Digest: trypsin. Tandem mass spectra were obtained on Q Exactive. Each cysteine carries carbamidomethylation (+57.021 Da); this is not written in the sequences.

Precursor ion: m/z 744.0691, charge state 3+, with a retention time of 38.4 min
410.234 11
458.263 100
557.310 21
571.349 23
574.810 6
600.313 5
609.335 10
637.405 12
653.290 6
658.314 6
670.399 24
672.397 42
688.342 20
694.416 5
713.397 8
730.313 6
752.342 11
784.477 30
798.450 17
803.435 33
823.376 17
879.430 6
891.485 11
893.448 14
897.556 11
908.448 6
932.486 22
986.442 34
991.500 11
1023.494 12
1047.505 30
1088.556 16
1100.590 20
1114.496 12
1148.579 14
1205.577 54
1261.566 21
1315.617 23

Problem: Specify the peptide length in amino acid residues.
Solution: It contains 20 residues.

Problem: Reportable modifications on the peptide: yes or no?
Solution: No, there is none to report.

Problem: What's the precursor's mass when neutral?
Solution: The expression (m/z − 1.00728) × 3 evaluates to 2229.185 Da.

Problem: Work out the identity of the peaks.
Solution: 458.263 [y4]; 1205.577 [y11]; 672.397 [y6]; 803.435 [y7]; 784.477 [b7]; 1047.505 [y9]; 670.399 [internal-PALQFI]; 571.349 [y5]; 1315.617 [y12-H2O]; 932.486 [y8]; 557.310 [internal-PALQF]; 637.405 [b6]; 897.556 [b8]; 658.314 [y12-H2O(2+)]

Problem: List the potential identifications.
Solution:
  VKPALQFIQGTDEMTIPDVK [confident, 99%]

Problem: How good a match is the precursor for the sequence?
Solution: Error in ppm: +6.3 (calculated m/z 744.0644).

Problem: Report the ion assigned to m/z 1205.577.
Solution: mz=1205.577; ion=y11; description=the last 11 residues (GTDEMTIPDVK), charge 1+

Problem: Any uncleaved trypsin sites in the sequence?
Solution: No site was missed.